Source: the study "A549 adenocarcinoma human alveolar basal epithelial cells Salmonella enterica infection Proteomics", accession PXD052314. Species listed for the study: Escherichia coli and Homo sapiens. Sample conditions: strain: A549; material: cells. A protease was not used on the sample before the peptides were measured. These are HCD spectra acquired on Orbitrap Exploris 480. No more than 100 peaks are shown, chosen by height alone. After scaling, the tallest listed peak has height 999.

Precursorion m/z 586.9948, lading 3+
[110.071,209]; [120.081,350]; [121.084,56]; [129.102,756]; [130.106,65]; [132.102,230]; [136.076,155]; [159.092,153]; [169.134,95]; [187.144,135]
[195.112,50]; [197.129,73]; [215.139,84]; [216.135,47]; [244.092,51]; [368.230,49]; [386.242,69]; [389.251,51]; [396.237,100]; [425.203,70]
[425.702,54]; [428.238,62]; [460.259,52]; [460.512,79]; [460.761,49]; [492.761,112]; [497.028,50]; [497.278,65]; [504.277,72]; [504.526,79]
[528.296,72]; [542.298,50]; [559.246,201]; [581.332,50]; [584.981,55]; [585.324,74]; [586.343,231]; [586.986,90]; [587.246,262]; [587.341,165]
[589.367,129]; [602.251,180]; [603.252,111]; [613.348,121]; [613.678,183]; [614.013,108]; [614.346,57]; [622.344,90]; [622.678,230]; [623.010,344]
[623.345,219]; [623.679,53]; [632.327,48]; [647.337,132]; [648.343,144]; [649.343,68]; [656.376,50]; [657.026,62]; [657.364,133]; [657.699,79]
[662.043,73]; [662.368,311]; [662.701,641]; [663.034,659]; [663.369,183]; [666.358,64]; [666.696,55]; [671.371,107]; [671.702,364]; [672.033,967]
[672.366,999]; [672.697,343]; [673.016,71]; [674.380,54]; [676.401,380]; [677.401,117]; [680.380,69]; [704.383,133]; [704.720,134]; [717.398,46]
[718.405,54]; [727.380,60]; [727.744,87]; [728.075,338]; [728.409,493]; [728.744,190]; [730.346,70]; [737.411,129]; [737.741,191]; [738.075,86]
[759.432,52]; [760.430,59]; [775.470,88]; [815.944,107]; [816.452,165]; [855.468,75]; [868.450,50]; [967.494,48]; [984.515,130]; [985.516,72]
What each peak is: [(389.251, "y3 +LRT"), (589.367, "y5 +SL"), (676.401, "y6 +S"), (775.470, "y7 +V"), (815.944, "y14++"), (855.468, "b7"), (428.238, "b7++"), (984.515, "b8 +E"), (492.761, "b8++"), (542.298, "b9++ +V"), (967.494, "b8-NH3"), (677.401, "y6 isotope"), (816.452, "y14++ isotope"), (985.516, "b8 isotope")]
Peptide: KNLRDIDEVSSLLRT
Confidence: very likely
Next best: none close
Modified residues: none
Formula: C74H131N23O26
Mass error: -0.6 ppm
Backbone bonds with an ion: 6 of 14